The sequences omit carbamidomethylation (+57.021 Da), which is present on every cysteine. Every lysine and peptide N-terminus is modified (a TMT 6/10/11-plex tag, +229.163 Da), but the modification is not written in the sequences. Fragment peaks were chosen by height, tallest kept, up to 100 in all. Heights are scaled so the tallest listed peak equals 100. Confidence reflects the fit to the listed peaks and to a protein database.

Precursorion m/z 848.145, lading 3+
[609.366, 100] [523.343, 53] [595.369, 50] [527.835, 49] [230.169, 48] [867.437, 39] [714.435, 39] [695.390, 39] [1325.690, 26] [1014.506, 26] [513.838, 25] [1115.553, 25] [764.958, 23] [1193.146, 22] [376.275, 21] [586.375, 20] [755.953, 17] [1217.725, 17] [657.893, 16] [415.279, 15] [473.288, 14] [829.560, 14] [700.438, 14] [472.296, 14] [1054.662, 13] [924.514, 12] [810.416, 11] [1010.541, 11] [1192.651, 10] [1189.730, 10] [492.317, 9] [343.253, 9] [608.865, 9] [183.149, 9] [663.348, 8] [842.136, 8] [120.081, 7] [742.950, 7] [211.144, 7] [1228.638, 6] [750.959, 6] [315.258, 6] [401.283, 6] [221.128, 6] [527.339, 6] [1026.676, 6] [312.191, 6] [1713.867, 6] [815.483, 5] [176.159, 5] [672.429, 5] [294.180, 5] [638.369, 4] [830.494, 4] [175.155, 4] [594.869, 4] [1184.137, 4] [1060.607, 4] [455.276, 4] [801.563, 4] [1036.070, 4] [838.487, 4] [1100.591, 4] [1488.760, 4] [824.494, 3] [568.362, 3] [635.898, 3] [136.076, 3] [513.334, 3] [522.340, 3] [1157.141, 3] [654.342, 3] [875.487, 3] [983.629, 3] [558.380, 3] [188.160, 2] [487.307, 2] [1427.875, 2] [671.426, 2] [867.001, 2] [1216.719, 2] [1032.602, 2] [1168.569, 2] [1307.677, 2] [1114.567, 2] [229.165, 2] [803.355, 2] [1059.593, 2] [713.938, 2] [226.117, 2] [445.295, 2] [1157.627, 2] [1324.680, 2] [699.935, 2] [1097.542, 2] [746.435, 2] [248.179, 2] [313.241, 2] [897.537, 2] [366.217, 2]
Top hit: IEKPGAYPLTFGDGDFK
ID confidence: firm
Formula: C111[13C]12H187N22[15N]3O32 | Calculated mass: 2541.4088 Da | Intensity explained: 70% | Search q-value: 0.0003 | From protein: E3 ubiquitin-protein ligase UHRF (UHRF2, A0A8V0YPN2) | Residues: 312-328 | Measured neutral mass: 2541.413 Da
Fragment matches: imm. F 120.081, imm. Y 136.076, PL-CO internal 183.149, PL internal 211.144, PGA internal 226.117, cleaved tag 230.169, PLT-H2O internal 294.180, PLT internal 312.191, a1+ 315.258, b1+ 343.253, y1+ 376.275, b3++ 415.279, b2+ 472.296, EK internal 487.307, b5++ 492.317, y2+ 523.343, b6++ 527.835, b7++ 609.366, y3+ 638.369, y10-H2O++ 654.342, b8++ 657.893, y10++ 663.348, y4+ 695.390, b9++ 714.435, b10-H2O++ 755.953, b10++ 764.958, a3+ 801.563, y5+ 810.416, b11++ 838.487, precursor-H2O+++ 842.136, b12++ 867.001, y6+ 867.437, b13++ 924.514, b5+ 983.629, b15++ 1010.541, y7+ 1014.506, y15++ 1036.070, b6+ 1054.662, y8-H2O+ 1097.542, y16++ 1100.591, y8+ 1115.553, a7+ 1189.730, b7+ 1217.725, y9+ 1228.638, y10-H2O+ 1307.677, y10+ 1325.690, y11+ 1488.760, y14+ 1713.867

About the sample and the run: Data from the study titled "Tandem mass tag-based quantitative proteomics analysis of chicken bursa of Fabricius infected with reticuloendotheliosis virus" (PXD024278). The sample is from Gallus gallus. The sample: strain: specific-pathogen-free chicken; material: bursa of Fabricius; fraction: 5. The protease here was trypsin. For these measurements the instrument was Q Exactive Plus and fragmentation was done by HCD.